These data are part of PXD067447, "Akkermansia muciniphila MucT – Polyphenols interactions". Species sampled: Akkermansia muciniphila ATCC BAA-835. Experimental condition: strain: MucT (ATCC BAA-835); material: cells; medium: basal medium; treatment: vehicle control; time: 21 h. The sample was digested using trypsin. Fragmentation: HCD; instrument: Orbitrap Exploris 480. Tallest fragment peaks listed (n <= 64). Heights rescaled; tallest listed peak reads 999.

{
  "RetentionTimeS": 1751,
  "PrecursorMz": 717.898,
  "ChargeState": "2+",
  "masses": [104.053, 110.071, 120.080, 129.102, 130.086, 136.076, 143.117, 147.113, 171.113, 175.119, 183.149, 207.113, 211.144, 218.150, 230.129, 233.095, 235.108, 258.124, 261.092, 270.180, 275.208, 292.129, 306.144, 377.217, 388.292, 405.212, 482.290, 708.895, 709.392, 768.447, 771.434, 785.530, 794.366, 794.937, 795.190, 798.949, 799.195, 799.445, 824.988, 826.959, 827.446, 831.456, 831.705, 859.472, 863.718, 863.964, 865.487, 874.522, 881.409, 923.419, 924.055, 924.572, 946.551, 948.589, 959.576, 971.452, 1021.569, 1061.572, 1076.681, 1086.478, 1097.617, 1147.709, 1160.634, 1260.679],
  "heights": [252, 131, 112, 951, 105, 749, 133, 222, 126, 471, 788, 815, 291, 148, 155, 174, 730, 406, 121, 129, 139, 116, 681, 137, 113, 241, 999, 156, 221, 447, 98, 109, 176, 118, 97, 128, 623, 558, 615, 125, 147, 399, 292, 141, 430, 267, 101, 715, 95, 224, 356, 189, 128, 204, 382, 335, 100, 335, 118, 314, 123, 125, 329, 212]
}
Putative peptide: AWVDSGRVLLYR
Match confidence: 0.90
PTMs: none
Elemental formula: C66H103N19O17
Matched intensity: 23%
Cleavages seen: 4 of 11
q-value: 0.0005
Species: Akkermansia muciniphila
Measured neutral mass: 1433.781 Da
Peak labels:
  136.076 Imm-Y
  175.119 y1
  230.129 a2
  258.124 b2
  482.290 y8++
  708.895 parent-H2O++
  709.392 parent-H2O++ iso1
  946.551 y8-NH3
  1061.572 y9-NH3
  1097.617 b10
  1160.634 y10-NH3
  1260.679 b11
Probably co-isolated: AYAVVITGETAKYGNIILKK, 3+, precursor 718.09. Ions: y1 147.113, b2 235.108, y2 275.208, b3 306.144, y3 388.292, b4 405.212, y7 785.530, y8 948.589, y9 1076.681